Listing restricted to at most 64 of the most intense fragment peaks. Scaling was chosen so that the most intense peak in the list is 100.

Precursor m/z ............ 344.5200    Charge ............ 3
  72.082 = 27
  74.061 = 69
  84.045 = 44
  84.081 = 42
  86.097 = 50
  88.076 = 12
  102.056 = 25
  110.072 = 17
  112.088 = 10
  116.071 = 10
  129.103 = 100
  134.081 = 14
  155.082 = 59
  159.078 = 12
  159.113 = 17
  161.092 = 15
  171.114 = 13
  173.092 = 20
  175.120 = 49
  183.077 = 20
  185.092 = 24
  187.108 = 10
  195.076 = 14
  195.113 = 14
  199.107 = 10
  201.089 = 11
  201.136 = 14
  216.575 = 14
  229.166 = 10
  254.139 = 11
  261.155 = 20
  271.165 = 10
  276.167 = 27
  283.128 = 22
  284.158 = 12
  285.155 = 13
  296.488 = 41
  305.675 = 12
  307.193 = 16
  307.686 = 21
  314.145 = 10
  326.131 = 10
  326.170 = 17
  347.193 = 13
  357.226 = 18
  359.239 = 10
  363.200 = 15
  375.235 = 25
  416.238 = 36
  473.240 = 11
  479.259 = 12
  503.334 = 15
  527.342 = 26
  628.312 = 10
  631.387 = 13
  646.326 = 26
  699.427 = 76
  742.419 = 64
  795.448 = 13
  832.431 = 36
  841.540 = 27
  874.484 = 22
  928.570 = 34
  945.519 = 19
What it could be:
* EAAEQKVTR - 99%
Chemical formula: C42H74N14O16
Theoretical neutral mass: 1030.5407 Da
Precursor error: -2.5 ppm
Bond coverage: 6 of 8
Protein match: Early endosome antigen 1 (EEA1, Q15075)
Position in protein: 187-195
Measured neutral mass: 1030.538 Da
Order not fixed by the main ion series: E1-A2, A3-E4
Peak annotations: 72.082 (Imm-V), 74.061 (Imm-T), 84.045 (Imm-E-H2O), 84.081 (Imm-K-NH3), 102.056 (a1), 112.088 (Imm-R-NH3), 173.092 (a2), 175.120 (y1), 183.077 (b2-H2O), 201.089 (b2), 276.167 (y2), 307.193 (y5-H2O 2+), 307.686 (y5-NH3 2+), 357.226 (y3-H2O), 375.235 (y3), 416.238 (y7 2+), 503.334 (y4), 631.387 (y5), 742.419 (y6-H2O)

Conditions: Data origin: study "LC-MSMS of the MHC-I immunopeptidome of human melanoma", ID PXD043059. Species: Homo sapiens. Sample conditions: extract: MHC class I immunoprecipitated peptides. The peptides were analyzed without enzymatic digestion. MS used: orbitrap.